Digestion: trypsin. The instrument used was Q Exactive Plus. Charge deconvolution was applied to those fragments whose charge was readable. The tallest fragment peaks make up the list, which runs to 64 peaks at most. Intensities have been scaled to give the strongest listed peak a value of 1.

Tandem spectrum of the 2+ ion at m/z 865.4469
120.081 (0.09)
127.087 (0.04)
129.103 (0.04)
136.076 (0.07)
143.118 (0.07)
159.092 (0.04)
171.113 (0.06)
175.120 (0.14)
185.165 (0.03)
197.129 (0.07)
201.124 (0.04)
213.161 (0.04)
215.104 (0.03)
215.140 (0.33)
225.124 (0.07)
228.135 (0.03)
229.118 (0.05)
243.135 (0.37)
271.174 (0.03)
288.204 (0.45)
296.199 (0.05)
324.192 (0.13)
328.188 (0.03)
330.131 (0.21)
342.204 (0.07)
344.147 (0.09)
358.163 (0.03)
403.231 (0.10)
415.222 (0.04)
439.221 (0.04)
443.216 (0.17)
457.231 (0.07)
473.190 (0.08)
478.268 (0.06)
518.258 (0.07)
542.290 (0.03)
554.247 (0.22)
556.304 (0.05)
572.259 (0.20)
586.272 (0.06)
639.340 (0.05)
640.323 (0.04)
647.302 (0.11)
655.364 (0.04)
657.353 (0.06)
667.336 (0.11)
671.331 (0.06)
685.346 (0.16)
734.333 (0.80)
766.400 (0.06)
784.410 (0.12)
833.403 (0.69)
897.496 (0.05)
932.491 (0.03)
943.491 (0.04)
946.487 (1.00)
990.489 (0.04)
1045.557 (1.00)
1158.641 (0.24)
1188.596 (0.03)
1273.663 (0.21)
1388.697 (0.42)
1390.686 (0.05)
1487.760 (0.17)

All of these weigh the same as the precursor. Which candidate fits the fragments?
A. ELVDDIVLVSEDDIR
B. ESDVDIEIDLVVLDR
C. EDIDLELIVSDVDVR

Candidate A, ELVDDIVLVSEDDIR. Counting the matched b and y ions gives 20 for A, 2 for B and 4 for C.

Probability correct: 0.99
Peak assignments: {"y1": 175.120, "internal-LV-CO": 185.165, "internal-DI-CO": 201.124, "internal-LV": 213.161, "internal-VD": 215.104, "a2": 215.140, "b2-H2O": 225.124, "internal-DI": 229.118, "b2": 243.135, "y2": 288.204, "b3-H2O": 324.192, "internal-LVD": 328.188, "internal-VDD": 330.131, "b3": 342.204, "internal-DDI": 344.147, "y3": 403.231, "b4-H2O": 439.221, "internal-LVDD": 443.216, "b4": 457.231, "internal-EDDI": 473.190, "y4": 518.258, "b5-H2O": 554.247, "b5": 572.259, "y5": 647.302, "b6-H2O": 667.336, "b6": 685.346, "y6": 734.333, "b7-H2O": 766.400, "b7": 784.410, "y7": 833.403, "b8": 897.496, "y8": 946.487, "y9": 1045.557, "y10": 1158.641, "y11": 1273.663, "y12": 1388.697, "y13": 1487.760}